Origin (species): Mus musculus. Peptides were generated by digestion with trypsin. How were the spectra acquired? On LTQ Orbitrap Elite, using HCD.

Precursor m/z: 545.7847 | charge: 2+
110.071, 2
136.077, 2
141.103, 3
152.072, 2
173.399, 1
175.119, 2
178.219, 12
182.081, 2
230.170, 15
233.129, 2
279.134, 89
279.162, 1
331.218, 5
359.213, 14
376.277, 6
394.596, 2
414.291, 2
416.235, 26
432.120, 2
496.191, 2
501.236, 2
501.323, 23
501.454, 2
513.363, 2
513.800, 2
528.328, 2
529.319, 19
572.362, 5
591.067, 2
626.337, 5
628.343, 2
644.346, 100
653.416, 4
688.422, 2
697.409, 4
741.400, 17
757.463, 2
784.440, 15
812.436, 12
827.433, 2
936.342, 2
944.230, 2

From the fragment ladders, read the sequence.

The precursor, m/z 545.7847 with charge state 2+, has neutral mass 1089.555 Da.

b series (read from the N-terminus; start 1.007, a proton):
b1 359.213: +358.206 = E with the terminal +229.16
b2 416.235: +57.022 = G
b3 529.319: +113.084 = L/I
b4 644.346: +115.027 = D
b5 741.400: +97.054 = P
b6 812.436: +71.036 = A
Last b ion to whole peptide (MH+, less water): 260.12 = a gap that could be L/I + M(+15.99), or P + Y

Sequence with mass gaps: (+229.16)-EGLDPA<gap 260.12>. Read L as L or I.

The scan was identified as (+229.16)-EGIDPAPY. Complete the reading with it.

260.12: PY, 260.116 by calculation
Calculated mass 1089.555 Da; observed 1089.555 Da.

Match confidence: 0.99
Assignments:
644.346  b4
279.134  y2
416.235  b2
501.323  a3
529.319  b3
741.400  b5
230.170  whole tag
784.440  a6
359.213  b1
812.436  b6
331.218  a1
626.337  b4-H2O
182.081  y1
136.077  imm(Y)